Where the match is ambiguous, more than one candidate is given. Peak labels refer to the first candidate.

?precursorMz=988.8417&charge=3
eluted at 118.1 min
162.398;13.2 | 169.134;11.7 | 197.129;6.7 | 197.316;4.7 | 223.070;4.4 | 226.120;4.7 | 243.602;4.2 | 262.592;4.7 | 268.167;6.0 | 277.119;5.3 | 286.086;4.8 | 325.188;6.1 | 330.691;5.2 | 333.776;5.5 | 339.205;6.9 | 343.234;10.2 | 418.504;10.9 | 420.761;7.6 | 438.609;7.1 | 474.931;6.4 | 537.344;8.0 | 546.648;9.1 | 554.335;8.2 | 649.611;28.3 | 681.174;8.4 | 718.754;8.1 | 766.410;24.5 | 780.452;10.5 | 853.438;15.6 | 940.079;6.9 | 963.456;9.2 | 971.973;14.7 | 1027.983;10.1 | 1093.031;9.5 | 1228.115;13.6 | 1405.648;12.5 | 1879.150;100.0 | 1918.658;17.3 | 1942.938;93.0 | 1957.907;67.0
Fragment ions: 554.335 [y4], 766.410 [y6], 853.438 [y7], 1942.938 [y18], 971.973 [y18++], 1093.031 [y20++], 780.452 [b8], 963.456 [y18-NH3++], 1027.983 [y19-NH3++], 226.120 [b2-H2O], 268.167 [int PVA], 325.188 [int PVAG]
Best candidate: DKPVAGIVIEPIQAEGGDNHASPDFFIK
Match probability: 60%
Close rivals: other 40%
Observed mass: 2963.503 Da

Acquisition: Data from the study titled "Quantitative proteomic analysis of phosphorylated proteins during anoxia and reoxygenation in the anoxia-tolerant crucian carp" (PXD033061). The sample under study is from Carassius carassius. Proteins were proteolysed with trypsin. For these measurements the instrument was Q Exactive.